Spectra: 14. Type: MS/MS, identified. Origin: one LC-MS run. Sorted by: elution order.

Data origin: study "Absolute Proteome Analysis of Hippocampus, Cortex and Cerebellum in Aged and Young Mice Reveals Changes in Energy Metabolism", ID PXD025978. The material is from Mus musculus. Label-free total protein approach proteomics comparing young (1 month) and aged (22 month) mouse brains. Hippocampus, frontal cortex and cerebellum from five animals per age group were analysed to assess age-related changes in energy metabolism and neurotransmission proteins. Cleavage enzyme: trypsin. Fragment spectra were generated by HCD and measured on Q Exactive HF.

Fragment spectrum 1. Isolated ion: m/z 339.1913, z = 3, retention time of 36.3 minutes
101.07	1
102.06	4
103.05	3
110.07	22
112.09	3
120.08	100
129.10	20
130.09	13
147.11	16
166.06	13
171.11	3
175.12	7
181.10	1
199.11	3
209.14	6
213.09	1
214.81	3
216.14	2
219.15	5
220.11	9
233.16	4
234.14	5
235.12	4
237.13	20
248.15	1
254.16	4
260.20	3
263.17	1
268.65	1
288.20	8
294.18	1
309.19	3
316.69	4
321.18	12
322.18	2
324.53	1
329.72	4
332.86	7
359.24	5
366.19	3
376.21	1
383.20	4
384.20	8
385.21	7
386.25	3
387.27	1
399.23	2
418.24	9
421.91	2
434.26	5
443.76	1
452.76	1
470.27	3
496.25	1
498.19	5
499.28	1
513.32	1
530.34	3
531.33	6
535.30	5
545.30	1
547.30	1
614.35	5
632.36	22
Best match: FVHPTLSSK
Match confidence: 99%
Annotation: 120.08 is imm. F | 110.07 is imm. H | 632.36 is y6 | 237.13 is int VH | 129.10 is y1-H2O | 147.11 is y1 | 130.09 is y1-NH3 | 321.18 is y3 | 384.20 is b3 | 385.21 is y7 2+ | 209.14 is int VH-CO | 535.30 is y5 | 234.14 is y2 | 434.26 is y4 | 614.35 is y6-H2O | 219.15 is a2 | 235.12 is int HP | 316.69 is y6 2+ | 199.11 is int PT | 171.11 is int PT-CO | 366.19 is b3-H2O | 216.14 is y2-H2O | 376.21 is y7-H2O 2+ | 181.10 is int PT-H2O

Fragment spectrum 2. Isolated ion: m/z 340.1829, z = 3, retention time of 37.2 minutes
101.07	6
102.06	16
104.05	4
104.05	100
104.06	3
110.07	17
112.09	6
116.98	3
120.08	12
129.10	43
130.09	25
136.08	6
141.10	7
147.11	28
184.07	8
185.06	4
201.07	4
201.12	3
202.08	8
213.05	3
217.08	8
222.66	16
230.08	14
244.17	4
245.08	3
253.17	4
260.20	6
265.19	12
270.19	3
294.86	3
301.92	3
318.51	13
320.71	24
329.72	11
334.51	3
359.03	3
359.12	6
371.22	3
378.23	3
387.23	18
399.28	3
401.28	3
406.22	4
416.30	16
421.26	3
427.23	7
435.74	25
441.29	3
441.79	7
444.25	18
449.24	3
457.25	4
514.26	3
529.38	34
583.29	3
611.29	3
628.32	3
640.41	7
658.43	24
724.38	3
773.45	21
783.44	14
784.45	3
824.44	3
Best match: MNDELRLK
Match confidence: 99%
Annotation: 104.05 is imm. M | 129.10 is y1-H2O | 529.38 is y4 | 147.11 is y1 | 435.74 is y7-NH3 2+ | 130.09 is y1-NH3 | 320.71 is y5-H2O 2+ | 658.43 is y5 | 773.45 is y6 | 444.25 is y7 2+ | 387.23 is y6 2+ | 102.06 is imm. E | 416.30 is y3 | 230.08 is int ND | 265.19 is y4 2+ | 329.72 is y5 2+ | 217.08 is int DE-CO | 202.08 is int ND-CO | 640.41 is y5-H2O | 112.09 is imm. R-NH3 | 260.20 is y2 | 359.12 is int NDE | 378.23 is y6-H2O 2+ | 514.26 is int DELR | 334.51 is precursor-NH3 3+ | 245.08 is int DE | 270.19 is int LR

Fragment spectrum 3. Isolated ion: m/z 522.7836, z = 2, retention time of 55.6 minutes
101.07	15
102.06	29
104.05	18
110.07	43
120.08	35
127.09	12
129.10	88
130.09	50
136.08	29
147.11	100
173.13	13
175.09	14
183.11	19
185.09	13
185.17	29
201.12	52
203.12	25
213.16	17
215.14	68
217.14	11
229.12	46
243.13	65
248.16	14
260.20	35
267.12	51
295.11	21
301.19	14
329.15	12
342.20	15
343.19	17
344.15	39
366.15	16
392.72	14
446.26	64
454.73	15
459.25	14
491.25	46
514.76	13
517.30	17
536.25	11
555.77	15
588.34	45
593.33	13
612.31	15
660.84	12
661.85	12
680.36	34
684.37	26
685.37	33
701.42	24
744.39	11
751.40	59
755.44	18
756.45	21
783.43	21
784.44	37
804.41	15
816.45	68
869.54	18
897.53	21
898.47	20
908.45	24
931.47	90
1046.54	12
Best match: IDDLAQEIK
Match confidence: 99%
Annotation: 147.11 is y1 | 931.47 is y8 | 129.10 is y1-H2O | 816.45 is y7 | 201.12 is a2 | 130.09 is y1-NH3 | 229.12 is b2 | 588.34 is y5 | 344.15 is b3 | 260.20 is y2 | 102.06 is imm. E | 701.42 is y6 | 517.30 is y4 | 101.07 is imm. Q | 329.15 is int AQE
Looks chimeric with: M[Oxidation]FASFPTTK [z=2] - 248.16 is y2 | 295.11 is b2 | 366.15 is b3 | 446.26 is y4 | 593.33 is y5 | 680.36 is y6 | 751.40 is y7 | 898.47 is y8

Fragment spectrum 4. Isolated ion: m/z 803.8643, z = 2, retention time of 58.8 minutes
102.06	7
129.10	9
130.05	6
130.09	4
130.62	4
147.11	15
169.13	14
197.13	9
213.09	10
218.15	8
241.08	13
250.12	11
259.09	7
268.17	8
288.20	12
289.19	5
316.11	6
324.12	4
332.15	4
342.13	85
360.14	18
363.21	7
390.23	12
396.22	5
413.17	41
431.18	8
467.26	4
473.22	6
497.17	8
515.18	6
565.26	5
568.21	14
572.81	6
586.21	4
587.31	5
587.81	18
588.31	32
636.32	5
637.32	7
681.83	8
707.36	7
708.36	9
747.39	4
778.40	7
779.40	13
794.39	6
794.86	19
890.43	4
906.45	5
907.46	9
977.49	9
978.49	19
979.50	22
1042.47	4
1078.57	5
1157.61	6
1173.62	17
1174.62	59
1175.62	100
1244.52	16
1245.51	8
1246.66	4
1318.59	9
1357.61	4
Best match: EDCDRLGPGVSDICK
Match confidence: 90%
Annotation: 794.86 is precursor-H2O 2+ | 1244.52 is b12 | 147.11 is y1 | 250.12 is y2 | 129.10 is y1-H2O | 681.83 is y13 2+ | 363.21 is y3 | 102.06 is a1 | 572.81 is y11 2+ | 565.26 is y5 | 1357.61 is b13 | 130.09 is y1-NH3 | 1042.47 is b10

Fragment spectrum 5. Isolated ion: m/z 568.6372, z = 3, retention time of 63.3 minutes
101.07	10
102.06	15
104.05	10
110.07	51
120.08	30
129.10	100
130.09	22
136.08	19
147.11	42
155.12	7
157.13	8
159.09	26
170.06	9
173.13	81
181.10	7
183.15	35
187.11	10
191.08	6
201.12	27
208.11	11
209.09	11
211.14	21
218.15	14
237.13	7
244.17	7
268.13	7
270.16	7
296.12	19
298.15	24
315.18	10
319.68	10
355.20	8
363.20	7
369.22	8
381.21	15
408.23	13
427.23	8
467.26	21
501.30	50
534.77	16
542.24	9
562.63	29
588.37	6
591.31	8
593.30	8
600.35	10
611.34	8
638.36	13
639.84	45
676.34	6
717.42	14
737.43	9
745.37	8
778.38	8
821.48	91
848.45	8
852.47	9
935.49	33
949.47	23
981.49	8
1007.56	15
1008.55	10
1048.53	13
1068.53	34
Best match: QPSLPLSEDVHPSVAK
Match confidence: 99%
Annotation: 129.10 is y1-H2O | 110.07 is imm. H | 501.30 is y5 | 639.84 is y12 2+ | 147.11 is y1 | 183.15 is int LP-CO | 1068.53 is y10 | 562.63 is precursor-H2O 3+ | 201.12 is y2-NH3 | 949.47 is b9-H2O | 130.09 is y1-NH3 | 211.14 is int LP | 296.12 is b3-NH3 | 534.77 is y10 2+ | 102.06 is imm. E | 218.15 is y2 | 408.23 is b4-H2O | 1048.53 is b10-H2O | 208.11 is b2-H2O | 209.09 is b2-NH3 | 187.11 is int SV | 101.07 is a1 | 319.68 is y6 2+ | 737.43 is y7 | 542.24 is int PLSED | 593.30 is b11-H2O 2+ | 369.22 is y7 2+ | 981.49 is y9 | 355.20 is int PSVA | 591.31 is y11 2+ | 237.13 is int VH

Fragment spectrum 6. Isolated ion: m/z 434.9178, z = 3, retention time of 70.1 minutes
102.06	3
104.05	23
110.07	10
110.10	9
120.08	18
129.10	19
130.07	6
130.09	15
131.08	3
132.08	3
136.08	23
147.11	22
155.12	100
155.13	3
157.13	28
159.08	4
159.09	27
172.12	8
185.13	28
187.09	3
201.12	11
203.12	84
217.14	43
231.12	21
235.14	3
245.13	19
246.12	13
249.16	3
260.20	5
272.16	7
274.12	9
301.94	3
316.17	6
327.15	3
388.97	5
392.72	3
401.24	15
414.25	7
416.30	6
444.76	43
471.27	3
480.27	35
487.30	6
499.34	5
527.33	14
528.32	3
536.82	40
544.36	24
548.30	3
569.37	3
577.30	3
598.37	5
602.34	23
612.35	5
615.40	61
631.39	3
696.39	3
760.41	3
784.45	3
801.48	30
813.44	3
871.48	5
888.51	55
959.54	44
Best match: VMLASWAQRLK
Match confidence: 99%
Annotation: 203.12 is a2 | 615.40 is y5 | 888.51 is y7 | 959.54 is y8 | 217.14 is int ML-CO | 444.76 is y7 2+ | 536.82 is y9 2+ | 480.27 is y8 2+ | 801.48 is y6 | 185.13 is int LA | 157.13 is int LA-CO | 159.09 is imm. W | 544.36 is y4 | 104.05 is imm. M | 602.34 is y10 2+ | 147.11 is y1 | 231.12 is b2 | 129.10 is y1-H2O | 245.13 is int ML | 130.09 is y1-NH3 | 401.24 is y6 2+ | 527.33 is y4-NH3 | 246.12 is int SW-CO | 274.12 is int SW | 272.16 is int LAS | 316.17 is int MLA | 416.30 is y3 | 598.37 is y5-NH3 | 260.20 is y2 | 871.48 is y7-NH3 | 159.08 is int AS | 471.27 is y8-H2O 2+ | 784.45 is y6-NH3 | 131.08 is int AS-CO | 392.72 is y6-NH3 2+

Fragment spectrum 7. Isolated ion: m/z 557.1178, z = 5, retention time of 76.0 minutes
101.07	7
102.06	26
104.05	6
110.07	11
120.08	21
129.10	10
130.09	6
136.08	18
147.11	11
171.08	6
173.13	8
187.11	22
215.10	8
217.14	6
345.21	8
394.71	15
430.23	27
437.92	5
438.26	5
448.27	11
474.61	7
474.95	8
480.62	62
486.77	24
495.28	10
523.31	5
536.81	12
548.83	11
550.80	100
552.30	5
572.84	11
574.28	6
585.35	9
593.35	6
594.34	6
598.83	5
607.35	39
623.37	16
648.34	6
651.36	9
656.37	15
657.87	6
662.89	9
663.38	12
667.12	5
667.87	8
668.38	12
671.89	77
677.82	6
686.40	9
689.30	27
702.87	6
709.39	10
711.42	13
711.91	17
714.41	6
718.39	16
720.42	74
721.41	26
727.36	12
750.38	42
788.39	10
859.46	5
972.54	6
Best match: [Acetyl]-AGARPGVHALQLEPPTVVETLRRGSK
Match confidence: 99%
Annotation: 550.80 is b11 2+ | 671.89 is y12 2+ | 720.42 is y13 2+ | 480.62 is y13 3+ | 607.35 is b12 2+ | 430.23 is b9 2+ | 102.06 is imm. E | 486.77 is b10 2+ | 711.91 is y13-NH3 2+ | 623.37 is y11 2+ | 394.71 is b8 2+ | 711.42 is y13-H2O 2+ | 663.38 is y12-NH3 2+ | 448.27 is y12 3+ | 147.11 is y1 | 110.07 is imm. H | 572.84 is y10 2+ | 129.10 is y1-H2O | 651.36 is b7 | 662.89 is y12-H2O 2+ | 101.07 is imm. Q | 972.54 is b10 | 130.09 is y1-NH3 | 171.08 is b2 | 598.83 is b12-NH3 2+ | 523.31 is y9 2+ | 859.46 is b9

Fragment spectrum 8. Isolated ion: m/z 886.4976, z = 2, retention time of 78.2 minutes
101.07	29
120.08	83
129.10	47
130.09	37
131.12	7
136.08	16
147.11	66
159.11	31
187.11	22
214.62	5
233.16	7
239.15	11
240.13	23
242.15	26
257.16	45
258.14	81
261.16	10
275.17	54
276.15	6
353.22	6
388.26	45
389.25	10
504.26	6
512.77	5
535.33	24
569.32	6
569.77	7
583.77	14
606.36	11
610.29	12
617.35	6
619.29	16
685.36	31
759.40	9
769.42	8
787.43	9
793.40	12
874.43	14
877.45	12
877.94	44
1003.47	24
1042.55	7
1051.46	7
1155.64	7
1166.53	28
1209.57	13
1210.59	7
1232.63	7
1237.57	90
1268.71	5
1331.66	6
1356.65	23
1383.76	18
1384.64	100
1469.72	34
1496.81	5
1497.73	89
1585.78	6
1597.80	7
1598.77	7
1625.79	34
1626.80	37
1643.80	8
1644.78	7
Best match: TLRSSLEGPTILDIEK
Match confidence: 90%
Annotation: 258.14 is y2-H2O | 147.11 is y1 | 129.10 is y1-H2O | 130.09 is y1-NH3 | 1383.76 is b13 | 787.43 is b7 | 769.42 is b7-H2O | 1155.64 is b11 | 1042.55 is b10 | 617.35 is y5 | 569.32 is b11-H2O 2+ | 276.15 is y2 | 504.26 is y4 | 512.77 is b10-H2O 2+ | 1268.71 is b12 | 1496.81 is b14
Looks chimeric with: SVTDSIRDEYAFLQK [z=2] - 187.11 is b2 | 275.17 is y2 | 388.26 is y3 | 535.33 is y4 | 606.36 is y5 | 759.40 is b7 | 874.43 is b8 | 1003.47 is b9 | 1166.53 is b10 | 1237.57 is b11 | 1384.64 is b12 | 1497.73 is b13 | 1585.78 is y13

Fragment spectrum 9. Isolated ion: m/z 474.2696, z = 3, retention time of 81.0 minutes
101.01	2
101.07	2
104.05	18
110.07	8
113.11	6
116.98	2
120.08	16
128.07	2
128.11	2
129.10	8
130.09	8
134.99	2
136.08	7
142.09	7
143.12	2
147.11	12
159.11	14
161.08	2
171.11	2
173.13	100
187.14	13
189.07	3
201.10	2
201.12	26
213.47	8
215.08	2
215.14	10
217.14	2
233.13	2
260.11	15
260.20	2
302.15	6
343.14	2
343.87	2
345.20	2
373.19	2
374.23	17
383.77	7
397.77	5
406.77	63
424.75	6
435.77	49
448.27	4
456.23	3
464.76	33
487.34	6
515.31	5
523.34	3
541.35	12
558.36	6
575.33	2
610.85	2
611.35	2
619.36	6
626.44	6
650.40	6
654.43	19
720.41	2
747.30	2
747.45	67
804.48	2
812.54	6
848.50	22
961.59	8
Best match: SLAGMLTPYIARK
Match confidence: 90%
Annotation: 173.13 is a2 | 747.45 is y6 | 201.12 is b2 | 848.50 is y7 | 104.05 is imm. M | 374.23 is y6 2+ | 260.11 is int AGM | 187.14 is int LT-CO | 147.11 is y1 | 215.14 is int LT | 130.09 is y1-NH3 | 961.59 is y8 | 129.10 is y1-H2O | 136.08 is imm. Y | 650.40 is y5 | 487.34 is y4 | 424.75 is y7 2+ | 302.15 is int GML | 189.07 is int GM | 611.35 is y11 2+ isotope | 575.33 is y10 2+ | 610.85 is y11 2+ | 161.08 is int GM-CO

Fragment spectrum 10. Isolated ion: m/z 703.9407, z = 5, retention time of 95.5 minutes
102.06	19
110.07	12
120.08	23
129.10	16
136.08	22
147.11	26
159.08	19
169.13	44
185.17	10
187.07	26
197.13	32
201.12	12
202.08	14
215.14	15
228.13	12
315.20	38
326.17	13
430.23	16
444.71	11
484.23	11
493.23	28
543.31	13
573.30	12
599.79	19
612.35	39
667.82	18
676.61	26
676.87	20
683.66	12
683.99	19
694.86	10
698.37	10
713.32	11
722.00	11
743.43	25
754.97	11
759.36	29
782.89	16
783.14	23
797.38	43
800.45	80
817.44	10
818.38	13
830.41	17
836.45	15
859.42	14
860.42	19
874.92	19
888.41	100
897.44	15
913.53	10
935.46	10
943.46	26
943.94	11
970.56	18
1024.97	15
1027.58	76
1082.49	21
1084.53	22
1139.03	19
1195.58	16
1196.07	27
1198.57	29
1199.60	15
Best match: GENSPVEINSVLLDYHLWDYAREHREDMK
Match confidence: 99%
Annotation: 797.38 is y18 3+ | 147.11 is y1 | 187.07 is b2 | 943.46 is y14 2+ | 136.08 is imm. Y | 1082.49 is y16 2+ | 874.92 is y13 2+ | 683.99 is y15 3+ isotope | 1139.03 is y17 2+ | 159.08 is a2 | 102.06 is imm. E | 667.82 is y10 2+ | 830.41 is y19 3+ | 1195.58 is y18 2+ | 129.10 is y1-H2O | 1199.60 is b21-H2O 2+ | 1024.97 is y15 2+ | 897.44 is y21 3+ | 859.42 is y20 3+ | 326.17 is int PVE | 818.38 is y12 2+ | 110.07 is imm. H | 683.66 is y15 3+ | 713.32 is b7 | 722.00 is y16 3+
Looks chimeric with: DTRSLGEEPVGGLGSLLDPAK [z=3] - 315.20 is y3 | 430.23 is y4 | 573.30 is b5 | 743.43 is y7 | 759.36 is b7 | 800.45 is y8 | 888.41 is b8 | 970.56 is y10 | 1027.58 is y11 | 1084.53 is b10 | 1198.57 is b12

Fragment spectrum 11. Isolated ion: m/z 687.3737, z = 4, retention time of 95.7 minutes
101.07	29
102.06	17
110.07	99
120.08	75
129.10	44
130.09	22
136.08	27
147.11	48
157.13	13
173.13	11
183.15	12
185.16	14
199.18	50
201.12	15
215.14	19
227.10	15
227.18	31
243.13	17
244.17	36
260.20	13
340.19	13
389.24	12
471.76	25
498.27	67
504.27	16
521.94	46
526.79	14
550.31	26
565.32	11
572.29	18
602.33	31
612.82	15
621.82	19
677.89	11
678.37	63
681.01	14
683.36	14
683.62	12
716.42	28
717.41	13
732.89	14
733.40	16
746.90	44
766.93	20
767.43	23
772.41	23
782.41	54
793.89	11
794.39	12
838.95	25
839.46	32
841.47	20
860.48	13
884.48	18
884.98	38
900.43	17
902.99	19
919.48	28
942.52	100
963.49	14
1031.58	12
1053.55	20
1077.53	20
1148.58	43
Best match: SWRTGLAFHSVIHAIQPELVDLEK
Match confidence: 99%
Annotation: 942.52 is y8 | 110.07 is imm. H | 120.08 is imm. F | 498.27 is b13 3+ | 678.37 is b12 2+ | 782.41 is b14 2+ | 147.11 is y1 | 521.94 is b14 3+ | 129.10 is y1-H2O | 746.90 is b13 2+ | 602.33 is b16 3+ | 101.07 is imm. Q | 919.48 is b8 | 716.42 is y6 | 471.76 is y8 2+ | 772.41 is b7 | 130.09 is y1-NH3 | 1053.55 is y9-NH3 | 621.82 is b11 2+ | 215.14 is int EL-CO | 902.99 is b16 2+ | 572.29 is b10 2+ | 102.06 is imm. E | 243.13 is int EL | 504.27 is y4 | 612.82 is b11-H2O 2+ | 227.10 is int PE | 683.36 is b6-H2O | 526.79 is y9-H2O 2+ | 340.19 is int PEL | 389.24 is y3

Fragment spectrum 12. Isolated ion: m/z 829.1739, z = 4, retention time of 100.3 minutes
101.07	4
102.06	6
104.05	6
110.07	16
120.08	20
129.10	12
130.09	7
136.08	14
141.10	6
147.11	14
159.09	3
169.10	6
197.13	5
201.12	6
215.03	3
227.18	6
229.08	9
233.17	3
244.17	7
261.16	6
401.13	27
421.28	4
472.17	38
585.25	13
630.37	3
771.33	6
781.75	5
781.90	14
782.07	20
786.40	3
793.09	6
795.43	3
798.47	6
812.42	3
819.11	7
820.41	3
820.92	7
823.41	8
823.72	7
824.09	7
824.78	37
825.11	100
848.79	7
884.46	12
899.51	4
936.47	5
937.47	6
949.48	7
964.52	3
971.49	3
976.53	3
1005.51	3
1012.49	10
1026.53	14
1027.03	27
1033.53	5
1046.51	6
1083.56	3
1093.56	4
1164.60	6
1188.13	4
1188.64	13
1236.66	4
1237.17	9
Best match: [Acetyl]-GEGDAIWAPPILPHSTLGTLSHHPELHFGGK
Match confidence: 90%
Annotation: 825.11 is y23 3+ isotope | 472.17 is b5 | 824.78 is y23 3+ | 401.13 is b4 | 1027.03 is y19 2+ isotope | 120.08 is imm. F | 110.07 is imm. H | 147.11 is y1 | 1026.53 is y19 2+ | 585.25 is b6 | 129.10 is y1-H2O | 884.46 is y8 | 1237.17 is y23 2+ isotope | 229.08 is b2 | 130.09 is y1-NH3 | 771.33 is b7 | 261.16 is y3 | 102.06 is imm. E | 421.28 is int PPIL | 1188.13 is y22 2+ | 1236.66 is y23 2+ | 159.09 is imm. W

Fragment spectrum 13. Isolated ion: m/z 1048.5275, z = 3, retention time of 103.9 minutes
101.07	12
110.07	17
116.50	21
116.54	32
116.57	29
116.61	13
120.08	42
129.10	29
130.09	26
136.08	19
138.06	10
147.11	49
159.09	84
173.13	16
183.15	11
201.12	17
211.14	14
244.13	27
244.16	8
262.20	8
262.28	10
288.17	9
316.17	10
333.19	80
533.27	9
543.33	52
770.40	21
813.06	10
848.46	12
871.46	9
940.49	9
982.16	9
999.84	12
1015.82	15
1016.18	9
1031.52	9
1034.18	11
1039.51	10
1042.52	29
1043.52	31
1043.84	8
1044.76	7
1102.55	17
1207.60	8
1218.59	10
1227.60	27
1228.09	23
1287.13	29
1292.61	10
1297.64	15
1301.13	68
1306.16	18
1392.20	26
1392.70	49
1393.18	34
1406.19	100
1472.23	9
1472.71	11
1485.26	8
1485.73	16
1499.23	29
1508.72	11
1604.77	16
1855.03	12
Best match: VTGQFPWSSLRETDRGVSAEYSFPLWK
Match confidence: 90%
Annotation: 1406.19 is b25 2+ | 159.09 is imm. W | 333.19 is y2 | 1301.13 is b23 2+ | 543.33 is y4 | 147.11 is y1 | 120.08 is imm. F | 129.10 is y1-H2O | 1042.52 is precursor-H2O 3+ | 1499.23 is b26 2+ | 244.13 is int GVS | 1227.60 is y10 | 130.09 is y1-NH3 | 770.40 is y13 2+ | 136.08 is imm. Y | 1306.16 is y22 2+ | 201.12 is b2 | 1102.55 is b20 2+ | 1604.77 is b14 | 173.13 is a2 | 1297.64 is y22-NH3 2+ | 211.14 is int PL | 101.07 is imm. Q | 183.15 is int PL-CO | 1472.71 is b13-NH3 | 1218.59 is b22-H2O 2+ | 316.17 is y2-NH3 | 1292.61 is b23-NH3 2+ | 1472.23 is y25 2+ | 533.27 is b5 | 940.49 is y7

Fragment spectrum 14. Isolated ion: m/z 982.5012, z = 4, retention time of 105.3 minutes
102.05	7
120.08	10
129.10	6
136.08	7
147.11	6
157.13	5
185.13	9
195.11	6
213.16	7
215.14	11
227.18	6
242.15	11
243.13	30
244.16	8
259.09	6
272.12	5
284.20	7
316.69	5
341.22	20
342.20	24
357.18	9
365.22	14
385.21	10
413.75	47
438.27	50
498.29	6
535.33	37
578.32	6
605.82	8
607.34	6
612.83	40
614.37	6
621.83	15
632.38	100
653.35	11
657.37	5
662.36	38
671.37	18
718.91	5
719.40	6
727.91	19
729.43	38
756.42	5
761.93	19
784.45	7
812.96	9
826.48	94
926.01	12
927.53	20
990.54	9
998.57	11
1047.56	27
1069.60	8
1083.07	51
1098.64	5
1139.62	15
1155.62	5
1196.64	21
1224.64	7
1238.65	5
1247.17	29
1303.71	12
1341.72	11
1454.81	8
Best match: LQDPRVMTTLSVLLGVDLGSMDEEEEAATPPPPPPPK
Match confidence: 99%
Annotation: 632.38 is y6 | 826.48 is y8 | 438.27 is y4 | 413.75 is y8 2+ | 612.83 is b11-H2O 2+ | 662.36 is b12-H2O 2+ | 729.43 is y7 | 535.33 is y5 | 927.53 is y9 | 341.22 is y3 | 727.91 is b13 2+ | 671.37 is b12 2+ | 621.83 is b11 2+ | 365.22 is y7 2+ | 1341.72 is b12 | 215.14 is int TL | 998.57 is y10 | 242.15 is b2 | 385.21 is int LGVD | 357.18 is b3 | 812.96 is b15 2+ | 1069.60 is y11 | 244.16 is y2 | 1454.81 is b13 | 784.45 is b14 2+ | 1224.64 is b11-H2O | 284.20 is int LLG | 102.05 is imm. E | 213.16 is int VL | 195.11 is int PP | 147.11 is y1 | 259.09 is int EE | 578.32 is b10 2+ | 719.40 is b13-H2O 2+ isotope | 227.18 is int LL | 129.10 is y1-H2O | 718.91 is b13-H2O 2+ | 272.12 is int GVD | 316.69 is y6 2+ | 1155.62 is b10